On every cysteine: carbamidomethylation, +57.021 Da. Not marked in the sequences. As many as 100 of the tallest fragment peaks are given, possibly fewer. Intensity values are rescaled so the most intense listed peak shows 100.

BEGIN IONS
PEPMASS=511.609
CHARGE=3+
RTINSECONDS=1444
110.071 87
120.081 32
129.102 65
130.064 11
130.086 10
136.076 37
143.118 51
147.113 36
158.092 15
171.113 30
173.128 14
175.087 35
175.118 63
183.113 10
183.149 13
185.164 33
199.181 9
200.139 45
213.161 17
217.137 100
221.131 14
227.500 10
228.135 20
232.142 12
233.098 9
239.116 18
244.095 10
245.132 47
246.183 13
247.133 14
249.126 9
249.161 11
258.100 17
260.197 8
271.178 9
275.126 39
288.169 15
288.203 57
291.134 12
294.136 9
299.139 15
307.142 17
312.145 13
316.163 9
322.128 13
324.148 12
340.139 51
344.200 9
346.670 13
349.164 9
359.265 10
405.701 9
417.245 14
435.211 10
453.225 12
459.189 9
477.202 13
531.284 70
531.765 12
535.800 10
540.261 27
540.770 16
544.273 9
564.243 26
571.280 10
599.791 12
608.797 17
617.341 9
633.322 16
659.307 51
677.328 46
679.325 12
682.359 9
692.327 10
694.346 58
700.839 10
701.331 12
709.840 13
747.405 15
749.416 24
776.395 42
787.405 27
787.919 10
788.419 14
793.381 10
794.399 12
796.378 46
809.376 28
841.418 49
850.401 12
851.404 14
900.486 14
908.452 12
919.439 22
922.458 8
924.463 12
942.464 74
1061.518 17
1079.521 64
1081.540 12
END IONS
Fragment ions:
imm. Y	136.076
a2+	143.118
y1-NH3+	158.092
b2+	171.113
y1+	175.118
y2+	232.142
y10++	535.800
b6+	633.322
y6+	659.307
y7+	787.405
y8+	900.486
First choice: AVEYGLIKPSQDGR - 0.90
Explained intensity: 14%
Backbone bonds with an ion: 7 of 13
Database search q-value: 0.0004
Protein's organism: Bos taurus

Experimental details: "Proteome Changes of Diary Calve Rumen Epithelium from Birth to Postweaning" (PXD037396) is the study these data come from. The specimen is from Bos taurus. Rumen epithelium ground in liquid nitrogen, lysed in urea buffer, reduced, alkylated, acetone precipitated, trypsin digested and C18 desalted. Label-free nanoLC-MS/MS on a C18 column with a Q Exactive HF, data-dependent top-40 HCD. The sample: strain: Holstein; material: rumen epithelium. Cleaved with trypsin. Precursors were fragmented using HCD; instrument: Q Exactive HF.